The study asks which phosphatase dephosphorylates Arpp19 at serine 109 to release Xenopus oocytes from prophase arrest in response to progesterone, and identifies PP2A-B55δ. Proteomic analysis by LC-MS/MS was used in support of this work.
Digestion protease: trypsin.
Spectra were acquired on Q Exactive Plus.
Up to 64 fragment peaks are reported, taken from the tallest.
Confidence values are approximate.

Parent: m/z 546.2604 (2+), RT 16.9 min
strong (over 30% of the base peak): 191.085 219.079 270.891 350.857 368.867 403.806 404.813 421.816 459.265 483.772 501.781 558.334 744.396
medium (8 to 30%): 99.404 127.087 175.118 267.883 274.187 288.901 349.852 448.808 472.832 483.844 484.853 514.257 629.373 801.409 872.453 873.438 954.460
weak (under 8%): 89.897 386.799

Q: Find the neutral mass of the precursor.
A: 1090.506 Da, found by subtracting 1.00728 from the m/z and multiplying the difference by 2.

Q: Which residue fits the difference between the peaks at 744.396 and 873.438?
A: The difference is 129.042, which corresponds to glutamate (E), residue mass 129.043.

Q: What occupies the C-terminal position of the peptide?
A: Arginine (R).

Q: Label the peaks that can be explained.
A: 175.118: y1; 191.085: a2; 219.079: b2; 274.187: y2; 459.265: y4; 514.257: precursor-CH4SO++; 558.334: y5; 629.373: y6; 744.396: y7; 873.438: y8

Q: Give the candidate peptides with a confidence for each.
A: M(+15.99)AEDAVANVR (confidence 0.99)

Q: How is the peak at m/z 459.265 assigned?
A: m/z 459.265 is assigned as y4, that is, the last 4 residues (ANVR), charge 1+.

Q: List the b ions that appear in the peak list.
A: b2.